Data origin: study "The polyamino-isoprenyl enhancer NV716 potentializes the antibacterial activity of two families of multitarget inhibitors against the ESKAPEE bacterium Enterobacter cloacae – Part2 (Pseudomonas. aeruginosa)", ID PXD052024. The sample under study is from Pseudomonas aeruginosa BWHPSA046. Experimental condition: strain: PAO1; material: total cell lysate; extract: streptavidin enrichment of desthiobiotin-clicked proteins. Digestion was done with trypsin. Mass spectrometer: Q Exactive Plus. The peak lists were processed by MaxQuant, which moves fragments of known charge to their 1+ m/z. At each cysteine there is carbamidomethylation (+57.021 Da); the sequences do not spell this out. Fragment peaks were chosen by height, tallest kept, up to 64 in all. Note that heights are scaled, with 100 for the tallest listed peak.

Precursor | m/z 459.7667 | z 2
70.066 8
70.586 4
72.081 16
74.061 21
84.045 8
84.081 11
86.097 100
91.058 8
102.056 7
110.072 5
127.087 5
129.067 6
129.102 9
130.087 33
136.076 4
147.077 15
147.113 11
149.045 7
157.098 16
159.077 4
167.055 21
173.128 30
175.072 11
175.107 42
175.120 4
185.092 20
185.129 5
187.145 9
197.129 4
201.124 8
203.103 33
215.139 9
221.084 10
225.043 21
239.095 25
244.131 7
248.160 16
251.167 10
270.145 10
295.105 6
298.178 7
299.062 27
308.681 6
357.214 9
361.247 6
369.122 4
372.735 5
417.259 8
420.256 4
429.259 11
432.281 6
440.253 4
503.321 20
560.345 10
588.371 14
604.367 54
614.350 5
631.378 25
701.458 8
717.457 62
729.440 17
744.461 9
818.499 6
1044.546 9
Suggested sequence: SSLAEK[Carbamyl]LK
How sure: 0.85
Close rivals: n/a
Modified residues: carbamylation on K6 | Calculated mass: 917.5182 Da | Backbone bonds with an ion: 4 of 7 | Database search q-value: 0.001 | Precursor neutral mass: 917.519 Da | Order not shown by the fragments: E5-L7
Ion assignments:
y1 +K: 147.113
y4 +EK[Carbamyl]L: 560.345
y5 +A: 631.378
y6 +L: 744.461
y6++: 372.735
b2 +SS: 175.072
y1-H2O: 129.102
y1-NH3: 130.087
y5-NH3: 614.350
b3-H2O: 270.145
a2: 147.077
imm(E-H2O): 84.045
imm(K-NH3): 84.081
imm(L/I): 86.097
imm(E): 102.056